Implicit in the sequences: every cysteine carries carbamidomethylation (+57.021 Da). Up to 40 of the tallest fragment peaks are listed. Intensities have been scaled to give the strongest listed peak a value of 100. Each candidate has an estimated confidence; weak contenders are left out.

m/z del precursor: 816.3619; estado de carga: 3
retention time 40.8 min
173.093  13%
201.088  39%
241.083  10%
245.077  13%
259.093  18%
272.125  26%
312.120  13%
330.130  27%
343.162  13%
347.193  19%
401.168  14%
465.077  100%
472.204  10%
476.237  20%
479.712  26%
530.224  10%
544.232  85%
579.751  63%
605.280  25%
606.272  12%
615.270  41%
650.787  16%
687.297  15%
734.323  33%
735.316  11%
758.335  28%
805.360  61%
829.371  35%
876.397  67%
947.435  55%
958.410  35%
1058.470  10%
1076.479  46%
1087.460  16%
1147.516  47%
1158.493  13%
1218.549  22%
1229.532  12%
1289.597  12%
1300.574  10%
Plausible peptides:
#1 DEQKDAAAEEAAAAEAAAEEEAEK [99%]
Chemical formula: C98H155N27O46
Precursor mass error: +0.8 ppm
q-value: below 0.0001
From protein: Hyaluronan/mRNA-binding protein domain-containing protein (FUG_LOCUS103866, A0A4E9E6Y0)
Residues: 152-175
Measured neutral mass: 2446.064 Da
Fragment annotation:
173.093  13% "int. AE-CO"
201.088  39% "int. AE"
241.083  10% "int. EE-H2O"
245.077  13% "b2+"
259.093  18% "int. EE"
272.125  26% "int. AAE"
312.120  13% "int. AEE-H2O"
330.130  27% "int. AEE"
343.162  13% "int. AAAE"
347.193  19% "y3+"
401.168  14% "int. AAEE"
465.077  100% "?"
472.204  10% "?"
476.237  20% "y4+"
479.712  26% "b9++"
530.224  10% "y10-NH3++"
544.232  85% "b10++"
579.751  63% "b11++"
605.280  25% "y5+"
606.272  12% "?"
615.270  41% "b12++"
650.787  16% "b13++"
687.297  15% "b6+"
734.323  33% "y6+"
735.316  11% "?"
758.335  28% "b7+"
805.360  61% "y7+"
829.371  35% "b8+"
876.397  67% "y8+"
947.435  55% "y9+"
958.410  35% "b9+"
1058.470  10% "y10-H2O+"
1076.479  46% "y10+"
1087.460  16% "b10+"
1147.516  47% "y11+"
1158.493  13% "b11+"
1218.549  22% "y12+"
1229.532  12% "b12+"
1289.597  12% "y13+"
1300.574  10% "b13+"

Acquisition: Sample organism: Fusarium graminearum. Sample conditions: extract: stress granule-enriched fraction. The peptides come from proteins digested with trypsin. Spectrometer: Q Exactive.